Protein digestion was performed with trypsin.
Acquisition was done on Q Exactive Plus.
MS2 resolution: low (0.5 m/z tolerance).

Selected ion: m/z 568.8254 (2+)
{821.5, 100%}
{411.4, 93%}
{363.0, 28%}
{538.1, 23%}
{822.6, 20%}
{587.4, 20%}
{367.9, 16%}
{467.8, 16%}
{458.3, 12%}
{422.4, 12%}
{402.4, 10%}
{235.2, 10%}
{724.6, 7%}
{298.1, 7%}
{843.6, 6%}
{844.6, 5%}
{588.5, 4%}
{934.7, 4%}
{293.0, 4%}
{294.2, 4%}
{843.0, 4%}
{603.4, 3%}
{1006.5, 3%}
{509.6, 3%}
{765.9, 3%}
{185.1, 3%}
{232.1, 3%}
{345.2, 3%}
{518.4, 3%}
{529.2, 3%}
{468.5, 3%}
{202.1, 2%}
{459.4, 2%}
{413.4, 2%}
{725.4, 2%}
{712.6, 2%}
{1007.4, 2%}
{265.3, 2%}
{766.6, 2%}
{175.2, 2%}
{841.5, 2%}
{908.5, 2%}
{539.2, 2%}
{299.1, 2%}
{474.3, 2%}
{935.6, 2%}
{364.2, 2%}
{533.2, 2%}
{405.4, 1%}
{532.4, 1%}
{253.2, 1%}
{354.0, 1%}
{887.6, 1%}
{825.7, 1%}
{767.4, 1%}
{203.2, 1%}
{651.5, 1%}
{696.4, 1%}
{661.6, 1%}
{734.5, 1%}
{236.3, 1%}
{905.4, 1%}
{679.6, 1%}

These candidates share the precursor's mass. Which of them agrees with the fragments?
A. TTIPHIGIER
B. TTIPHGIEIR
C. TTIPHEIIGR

Option: C; peptide: TTIPHEIIGR. Matches (b and y ions) = 13 for A, 12 for B and 17 for C.

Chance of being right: 99%
Fragment ions: 232.1 y2, 345.2 y3, 458.3 y4, 587.4 y5, 724.6 y6, 363.0 y6 2+, 821.5 y7, 411.4 y7 2+, 467.8 y8 2+, 518.4 y9 2+, 413.4 b4, 402.4 y7-H2O 2+, 185.1 b2-H2O, 459.4 y4 isotope, 588.5 y5 isotope, 822.6 y7 isotope